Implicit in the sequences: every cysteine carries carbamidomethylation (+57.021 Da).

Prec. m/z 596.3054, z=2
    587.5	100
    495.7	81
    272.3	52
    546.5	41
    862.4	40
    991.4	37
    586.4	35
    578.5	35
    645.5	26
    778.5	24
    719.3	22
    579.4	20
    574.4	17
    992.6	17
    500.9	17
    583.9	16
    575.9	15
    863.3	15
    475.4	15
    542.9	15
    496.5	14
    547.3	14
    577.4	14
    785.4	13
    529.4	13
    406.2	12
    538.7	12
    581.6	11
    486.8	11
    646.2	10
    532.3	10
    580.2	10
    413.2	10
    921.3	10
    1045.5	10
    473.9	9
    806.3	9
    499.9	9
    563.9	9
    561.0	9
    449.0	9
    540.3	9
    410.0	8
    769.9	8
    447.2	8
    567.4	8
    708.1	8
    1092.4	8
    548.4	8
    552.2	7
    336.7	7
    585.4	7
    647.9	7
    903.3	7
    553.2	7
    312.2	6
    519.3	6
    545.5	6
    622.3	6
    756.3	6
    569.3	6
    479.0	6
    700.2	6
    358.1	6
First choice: VTEGCVASVAAK
Chance of being right: 99%
PTMs: only the fixed ones | Backbone bonds with an ion: 8 of 11 | Neutral mass: 1190.596 Da
Fragment assignments: 587.5 (precursor-H2O++); 272.3 (y3-NH3); 546.5 (y6); 862.4 (y9); 991.4 (y10); 645.5 (y7); 992.6 (y10 isotope); 863.3 (y9 isotope); 475.4 (y5); 547.3 (b5); 529.4 (b5-H2O or y6-NH3); 1045.5 (b11); 1092.4 (y11); 903.3 (b9); 312.2 (b3-H2O); 519.3 (a5)

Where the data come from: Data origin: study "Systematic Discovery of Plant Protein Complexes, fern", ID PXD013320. Species sampled: Ceratopteris richardii. Sample details: run type: fraction series; material: frond extract; extract: native extract, size exclusion chromatography. The protein sample was treated with trypsin for digestion. For these measurements the instrument was Orbitrap Fusion. Fragment tolerance: 0.5 m/z.